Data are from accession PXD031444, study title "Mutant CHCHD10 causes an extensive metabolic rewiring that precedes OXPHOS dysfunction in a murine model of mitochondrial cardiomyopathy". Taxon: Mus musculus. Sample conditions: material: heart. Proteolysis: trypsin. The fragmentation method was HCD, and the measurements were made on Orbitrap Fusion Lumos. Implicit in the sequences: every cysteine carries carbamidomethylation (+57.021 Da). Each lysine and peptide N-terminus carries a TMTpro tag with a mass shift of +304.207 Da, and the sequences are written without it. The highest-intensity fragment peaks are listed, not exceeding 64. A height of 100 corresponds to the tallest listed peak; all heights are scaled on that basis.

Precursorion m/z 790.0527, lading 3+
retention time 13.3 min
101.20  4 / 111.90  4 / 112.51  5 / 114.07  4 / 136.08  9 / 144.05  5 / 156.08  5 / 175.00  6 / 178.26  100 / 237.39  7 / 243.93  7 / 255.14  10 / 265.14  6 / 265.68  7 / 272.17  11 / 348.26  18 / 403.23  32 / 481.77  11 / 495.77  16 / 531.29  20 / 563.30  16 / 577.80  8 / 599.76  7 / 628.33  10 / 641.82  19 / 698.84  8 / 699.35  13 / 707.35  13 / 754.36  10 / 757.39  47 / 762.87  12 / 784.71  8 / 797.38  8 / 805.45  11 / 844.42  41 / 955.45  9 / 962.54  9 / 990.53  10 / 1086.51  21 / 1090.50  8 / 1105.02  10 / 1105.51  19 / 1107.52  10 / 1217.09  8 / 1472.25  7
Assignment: RAASDGQYENQSPEATSPR, fairly confident
Chemical formula: C91[13C]7H155N29[15N]2O37 | Calculated mass: 2367.1376 Da | Backbone bonds with an ion: 8 of 18 | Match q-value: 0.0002 | Protein match: Tensin-1 (Tns1, E9Q0S6) | Residues: 1051-1069 | Taxon: Mus musculus | Residues the ladder does not order: R1-D5, G6-Q7, Y8-E9, P13-E14, A15-S17, P18-R19
What each peak is: 136.08 (imm. Y), 255.14 (y_2-17), 272.17 (y_2), 403.23 (b_5(2+)), 495.77 (b_7(2+)), 531.29 (y_5), 641.82 (b_9(2+)), 698.84 (b_10(2+)), 699.35 (b_10(2+) isotope), 754.36 (b_11-17(2+)), 757.39 (y_7), 762.87 (b_11(2+)), 797.38 (b_12-18(2+)), 805.45 (b_5), 844.42 (y_8), 955.45 (y_9-17), 962.54 (a_7), 990.53 (b_7), 1086.51 (y_10)